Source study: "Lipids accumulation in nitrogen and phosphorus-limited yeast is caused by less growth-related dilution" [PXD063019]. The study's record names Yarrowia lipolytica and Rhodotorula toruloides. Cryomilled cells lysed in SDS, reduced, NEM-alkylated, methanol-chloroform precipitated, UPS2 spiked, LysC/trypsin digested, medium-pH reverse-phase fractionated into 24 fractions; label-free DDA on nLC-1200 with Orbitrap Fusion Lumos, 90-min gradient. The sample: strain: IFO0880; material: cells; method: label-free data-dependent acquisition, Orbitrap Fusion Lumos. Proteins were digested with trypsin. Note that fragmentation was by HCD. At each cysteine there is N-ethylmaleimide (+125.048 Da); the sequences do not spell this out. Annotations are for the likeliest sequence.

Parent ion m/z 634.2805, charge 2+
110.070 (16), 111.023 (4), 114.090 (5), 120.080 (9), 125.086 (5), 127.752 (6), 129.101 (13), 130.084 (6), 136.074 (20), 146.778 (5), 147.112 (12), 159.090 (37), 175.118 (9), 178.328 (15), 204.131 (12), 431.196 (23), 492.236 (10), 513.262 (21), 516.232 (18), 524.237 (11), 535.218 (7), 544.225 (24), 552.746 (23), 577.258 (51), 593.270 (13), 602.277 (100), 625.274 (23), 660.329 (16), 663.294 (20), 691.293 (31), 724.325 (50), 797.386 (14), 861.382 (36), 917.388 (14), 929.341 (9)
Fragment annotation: H immonium at 110.070, F immonium at 120.080, y1-H2O at 129.101, y1-NH3 at 130.084, Y immonium at 136.074, y1 at 147.112, W immonium at 159.090, y2 at 204.131, y7++ at 431.196, y8-CH4SO++ at 492.236, y5-CH4SO at 513.262, a4 at 516.232, y8++ at 524.237, b4 at 544.225, y9++ at 552.746, y5 at 577.258, prec-CH4SO++ at 602.277, prec-H2O++ at 625.274, y6-CH4SO at 660.329, a5 at 663.294, b5 at 691.293, y6 at 724.325, y7-CH4SO at 797.386, y7 at 861.382, b7 at 917.388
Candidates:
#1 YGWHFPEM(ox)GK (0.98)
Mods: oxidation on M8 | Theoretical neutral mass: 1266.5492 Da | Mass error: -2.2 ppm | Bond coverage: 8 of 9 | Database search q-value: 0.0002 | Specificity: one end was not made by the enzyme | Residues the ladder does not order: P6-E7